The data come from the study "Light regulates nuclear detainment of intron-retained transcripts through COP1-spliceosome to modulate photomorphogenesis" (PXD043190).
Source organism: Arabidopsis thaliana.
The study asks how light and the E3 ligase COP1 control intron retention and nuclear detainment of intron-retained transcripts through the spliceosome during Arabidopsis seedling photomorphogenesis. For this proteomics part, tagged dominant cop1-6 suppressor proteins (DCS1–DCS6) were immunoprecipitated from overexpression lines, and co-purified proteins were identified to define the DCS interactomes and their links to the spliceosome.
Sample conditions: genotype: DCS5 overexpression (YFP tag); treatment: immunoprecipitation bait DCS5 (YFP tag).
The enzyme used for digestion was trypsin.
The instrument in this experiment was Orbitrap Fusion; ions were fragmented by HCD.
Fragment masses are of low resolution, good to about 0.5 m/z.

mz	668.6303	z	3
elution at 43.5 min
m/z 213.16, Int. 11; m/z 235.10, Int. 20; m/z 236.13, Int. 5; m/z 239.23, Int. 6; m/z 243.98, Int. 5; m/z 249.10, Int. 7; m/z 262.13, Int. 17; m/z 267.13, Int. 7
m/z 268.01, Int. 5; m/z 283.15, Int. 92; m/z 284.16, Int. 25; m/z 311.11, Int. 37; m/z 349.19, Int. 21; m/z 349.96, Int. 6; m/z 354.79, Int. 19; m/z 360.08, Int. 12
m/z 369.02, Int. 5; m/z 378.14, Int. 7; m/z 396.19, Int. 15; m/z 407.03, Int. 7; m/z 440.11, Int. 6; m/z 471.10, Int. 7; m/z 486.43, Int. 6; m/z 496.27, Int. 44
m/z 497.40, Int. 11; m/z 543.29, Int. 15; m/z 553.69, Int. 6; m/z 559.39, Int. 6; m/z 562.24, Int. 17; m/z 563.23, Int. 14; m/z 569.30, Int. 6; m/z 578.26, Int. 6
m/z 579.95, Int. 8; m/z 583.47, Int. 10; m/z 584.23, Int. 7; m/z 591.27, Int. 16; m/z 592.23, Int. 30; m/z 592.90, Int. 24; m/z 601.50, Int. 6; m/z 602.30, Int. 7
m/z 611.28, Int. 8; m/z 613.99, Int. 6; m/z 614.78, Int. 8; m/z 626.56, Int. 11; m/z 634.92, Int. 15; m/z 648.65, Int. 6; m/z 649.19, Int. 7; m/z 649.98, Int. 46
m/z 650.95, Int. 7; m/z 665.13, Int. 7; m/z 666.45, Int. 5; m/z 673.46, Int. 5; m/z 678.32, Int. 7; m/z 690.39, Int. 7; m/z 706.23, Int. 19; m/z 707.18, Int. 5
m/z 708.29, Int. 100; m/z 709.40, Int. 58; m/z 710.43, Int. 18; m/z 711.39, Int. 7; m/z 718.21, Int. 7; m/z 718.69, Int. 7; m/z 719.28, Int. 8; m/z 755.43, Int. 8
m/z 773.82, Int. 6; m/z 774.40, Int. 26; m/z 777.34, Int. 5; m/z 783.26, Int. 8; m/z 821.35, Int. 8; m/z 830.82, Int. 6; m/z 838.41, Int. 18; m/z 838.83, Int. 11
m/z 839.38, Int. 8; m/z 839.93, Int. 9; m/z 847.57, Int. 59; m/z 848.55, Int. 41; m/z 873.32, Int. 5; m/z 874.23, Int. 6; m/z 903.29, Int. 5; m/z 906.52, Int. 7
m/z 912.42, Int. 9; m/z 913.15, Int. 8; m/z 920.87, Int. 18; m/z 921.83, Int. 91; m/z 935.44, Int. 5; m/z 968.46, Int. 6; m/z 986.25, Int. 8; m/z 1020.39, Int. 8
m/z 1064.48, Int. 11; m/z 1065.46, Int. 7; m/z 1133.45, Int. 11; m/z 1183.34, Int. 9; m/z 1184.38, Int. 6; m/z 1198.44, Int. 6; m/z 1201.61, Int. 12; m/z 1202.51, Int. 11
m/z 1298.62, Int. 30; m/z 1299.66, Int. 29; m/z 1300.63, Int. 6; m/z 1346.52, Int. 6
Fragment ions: 262.13 -> y2; 349.19 -> y3; 496.27 -> y4; 611.28 -> y5; 708.29 -> y6; 354.79 -> y6++; 821.35 -> y7; 935.44 -> y8; 1064.48 -> y9; 1201.61 -> y10; 601.50 -> y10++; 1298.62 -> y11; 649.98 -> y11++; 847.57 -> y14++; 311.11 -> b2; 440.11 -> b3; 569.30 -> b4; 706.23 -> b5; 1183.34 -> b9; 592.23 -> b9++; 690.39 -> y6-H2O; 838.41 -> y14-H2O++; 583.47 -> b9-H2O++; 283.15 -> a2; 678.32 -> a5; 497.40 -> y4 13C; 707.18 -> b5 13C; 709.40 -> y6 13C; 1065.46 -> y9 13C; 1184.38 -> b9 13C; 1202.51 -> y10 13C; 1299.66 -> y11 13C
Sequence: YFEEHPHENIPDFSDK (99%)
Molecular formula: C91H122N22O30; Explained intensity: 51%; Bond coverage: 13 of 15; Residues whose order the peaks leave open: Y1-F2, D15-K16